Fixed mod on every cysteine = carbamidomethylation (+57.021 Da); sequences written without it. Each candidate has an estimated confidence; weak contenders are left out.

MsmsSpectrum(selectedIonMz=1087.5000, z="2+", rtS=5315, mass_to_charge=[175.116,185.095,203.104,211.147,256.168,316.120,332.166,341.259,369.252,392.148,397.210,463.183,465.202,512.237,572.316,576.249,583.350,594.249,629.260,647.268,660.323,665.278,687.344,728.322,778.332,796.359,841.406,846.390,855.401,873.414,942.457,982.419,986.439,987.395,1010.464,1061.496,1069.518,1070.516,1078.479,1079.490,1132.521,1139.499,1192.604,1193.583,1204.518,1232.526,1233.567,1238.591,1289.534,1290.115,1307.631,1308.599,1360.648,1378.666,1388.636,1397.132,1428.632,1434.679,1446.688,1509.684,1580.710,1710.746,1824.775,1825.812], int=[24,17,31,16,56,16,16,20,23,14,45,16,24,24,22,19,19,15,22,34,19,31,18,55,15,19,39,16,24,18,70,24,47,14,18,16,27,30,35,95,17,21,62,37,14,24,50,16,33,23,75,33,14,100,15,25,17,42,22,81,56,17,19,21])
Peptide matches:
#1 TTFDEAMADLHTLSEDSYK (confident, 99%)
Modifications: none; Elemental formula: C93H140N22O36S; Monoisotopic mass: 2172.9521 Da; Precursor mass error: +15.3 ppm; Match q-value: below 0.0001; From protein: 14-3-3 protein sigma (SFN, P31947); Taxon: Homo sapiens; Residues whose order the peaks leave open: S14-E15, S17-K19
Explained peaks: 185.10: b2-H2O, 203.10: b2, 332.17: b3-H2O, 392.15: int. FDE, 397.21: y3, 463.18: int. FDEA, 465.20: b4, 512.24: y4, 594.25: b5, 647.27: b6-H2O, 665.28: b6, 728.32: y6, 841.41: y7, 846.39: y15-H2O(2+), 855.40: y15(2+), 942.46: y8, 986.44: y17(2+), 1061.50: y9-H2O, 1078.48: precursor-H2O(2+), 1079.49: y9, 1192.60: y10, 1232.53: b11, 1307.63: y11, 1360.65: y12-H2O, 1378.67: y12, 1428.63: b13-H2O, 1446.69: b13, 1509.68: y13, 1580.71: y14, 1824.78: y16
Likely co-fragmented peptide: VGVIVDVLSDTASNHNGFPVVEHADDTQPAR/3 at m/z 1087.22, with 256.17: b3, 369.25: b4, 572.32: y5, 583.35: b6, 687.34: y6, 873.41: y8, 1238.59: y11

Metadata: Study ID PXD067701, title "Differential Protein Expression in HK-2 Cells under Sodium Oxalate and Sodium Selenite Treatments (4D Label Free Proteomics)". Sample source (organism): Homo sapiens. Conditions of this sample: strain: HK-2; material: cells. The peptides result from digestion with trypsin. Peptides were fragmented with HCD and the spectra were recorded on Q Exactive.